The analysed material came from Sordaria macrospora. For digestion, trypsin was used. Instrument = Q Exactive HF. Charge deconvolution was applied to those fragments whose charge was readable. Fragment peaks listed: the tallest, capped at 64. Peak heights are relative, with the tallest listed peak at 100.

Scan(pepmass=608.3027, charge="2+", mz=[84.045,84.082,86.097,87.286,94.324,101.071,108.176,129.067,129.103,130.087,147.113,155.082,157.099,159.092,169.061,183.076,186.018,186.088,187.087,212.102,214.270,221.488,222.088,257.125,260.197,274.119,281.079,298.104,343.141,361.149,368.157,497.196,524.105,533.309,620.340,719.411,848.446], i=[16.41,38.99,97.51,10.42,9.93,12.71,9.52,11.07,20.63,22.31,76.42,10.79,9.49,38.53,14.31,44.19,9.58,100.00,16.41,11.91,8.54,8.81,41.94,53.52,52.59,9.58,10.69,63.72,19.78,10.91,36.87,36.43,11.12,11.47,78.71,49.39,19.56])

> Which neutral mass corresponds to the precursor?
From (m/z − 1.00728) × 2 we get 1214.591 Da.

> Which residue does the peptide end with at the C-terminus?
Lysine, symbol K.

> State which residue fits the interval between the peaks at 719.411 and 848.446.
The spacing comes out at 129.035. That corresponds to glutamate (E), residue mass 129.043.

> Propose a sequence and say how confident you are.
[Gln->pyro-Glu]-QAGQEVSSWLK
Estimated probability: 0.99

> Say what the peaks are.
  147.113 y1
  260.197 y2
  533.309 y4
  620.340 y5
  719.411 y6
  848.446 y7
  183.076 b2
  368.157 b4
  497.196 b5
  129.103 y1-H2O
  130.087 y1-NH3
  222.088 b3-H2O
  84.045 a1
  155.082 a2
  212.102 a3
  129.067 int(AG)
  186.088 int(GQ)
  257.125 int(AGQ)
  274.119 int(SW)
  343.141 int(SSW-H2O)
  361.149 int(SSW)
  84.082 K-NH3 immonium
  86.097 L/I immonium
  101.071 Q immonium
  159.092 W immonium